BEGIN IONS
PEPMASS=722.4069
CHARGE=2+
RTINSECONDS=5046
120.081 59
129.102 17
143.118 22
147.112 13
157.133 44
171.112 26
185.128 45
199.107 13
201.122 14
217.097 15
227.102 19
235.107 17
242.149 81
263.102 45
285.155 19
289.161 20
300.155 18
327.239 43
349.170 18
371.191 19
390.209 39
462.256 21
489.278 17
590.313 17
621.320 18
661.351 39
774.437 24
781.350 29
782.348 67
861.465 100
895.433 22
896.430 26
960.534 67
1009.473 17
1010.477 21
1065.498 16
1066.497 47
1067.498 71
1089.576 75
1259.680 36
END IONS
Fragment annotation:
  861.465 y8
  242.149 b3
  1089.576 y10
  960.534 y9
  185.128 b2
  157.133 a2
  661.351 y6
  1259.680 y12
  171.112 internal-GL
  774.437 y7
  143.118 internal-GL-CO
  462.256 y4
  371.191 internal-AGLE
  349.170 y3
  300.155 internal-GLE
  590.313 y5
  129.102 y1-H2O
  201.122 internal-SL
  147.112 y1
Candidate peptides:
1. LAGLEVSLAQLSDK: 99%
PTMs: none
Intensity explained: 52%
Backbone bonds with an ion: 11 of 13
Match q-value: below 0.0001
Measured neutral mass: 1442.799 Da
Order not shown by the fragments: L1-A2, S12-D13

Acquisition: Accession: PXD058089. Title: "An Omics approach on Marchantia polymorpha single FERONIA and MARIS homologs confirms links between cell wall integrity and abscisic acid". Source organism: Marchantia polymorpha. Sample details: run type: fraction series; material: thallus with rhizoids; pooled conditions: Tak-1, Tak-2, Mpfer-1, Mpmri-1; extract: strong cation exchange fractionation; fraction: SCX fraction 8. The proteins were cleaved with trypsin. Note that the data were acquired on Q Exactive Plus with HCD fragmentation.